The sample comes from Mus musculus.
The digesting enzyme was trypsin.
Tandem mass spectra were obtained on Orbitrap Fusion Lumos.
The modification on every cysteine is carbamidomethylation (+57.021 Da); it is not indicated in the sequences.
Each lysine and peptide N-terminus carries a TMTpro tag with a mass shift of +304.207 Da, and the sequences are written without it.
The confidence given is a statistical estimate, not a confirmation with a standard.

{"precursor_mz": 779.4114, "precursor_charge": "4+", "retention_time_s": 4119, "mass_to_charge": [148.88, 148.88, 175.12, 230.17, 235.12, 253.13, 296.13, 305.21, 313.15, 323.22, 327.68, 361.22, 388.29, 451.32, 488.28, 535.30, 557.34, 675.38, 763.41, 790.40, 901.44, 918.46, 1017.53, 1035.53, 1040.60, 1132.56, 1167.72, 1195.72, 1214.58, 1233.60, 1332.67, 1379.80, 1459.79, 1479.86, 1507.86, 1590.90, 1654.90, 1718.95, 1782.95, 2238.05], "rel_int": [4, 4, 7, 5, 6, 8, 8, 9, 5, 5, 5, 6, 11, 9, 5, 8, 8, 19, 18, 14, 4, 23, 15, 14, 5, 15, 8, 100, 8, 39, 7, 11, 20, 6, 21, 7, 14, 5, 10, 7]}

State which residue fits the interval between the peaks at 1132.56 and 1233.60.
Difference 101.04, in line with threonine (T) (residue mass 101.05).

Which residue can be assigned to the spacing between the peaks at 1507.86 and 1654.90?
Difference 147.04, in line with methionine (M) with oxidation (residue mass 147.04).

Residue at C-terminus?
Residue: arginine (R).

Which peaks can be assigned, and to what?
175.12 -> y1 +R; 361.22 -> y3 +SV; 675.38 -> y6 +NSI; 790.40 -> y7 +D; 918.46 -> y8 +Q; 1017.53 -> y9 +V; 1132.56 -> y10 +D; 1233.60 -> y11 +T; 1332.67 -> y12 +V; 535.30 -> b2 +TE; 763.41 -> b4 +ID; 1195.72 -> b5 +K; 1379.80 -> b7 +PS; 1507.86 -> b8 +Q; 1654.90 -> b9 +M[Oxidation]; 1782.95 -> b10 +Q; 901.44 -> y8-NH3; 1590.90 -> b9-CH4SO; 1718.95 -> b10-CH4SO; 1167.72 -> a5; 1479.86 -> a8; 313.15 -> int. PSQ; 305.21 -> intact tag

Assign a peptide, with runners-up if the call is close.
TEIDKPSQM[Oxidation]QVTDVQDNSISVR
How sure: 0.99

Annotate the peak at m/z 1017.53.
The peak at m/z 1017.53 belongs to y9, i.e. the last 9 residues (VQDNSISVR), charge 1+.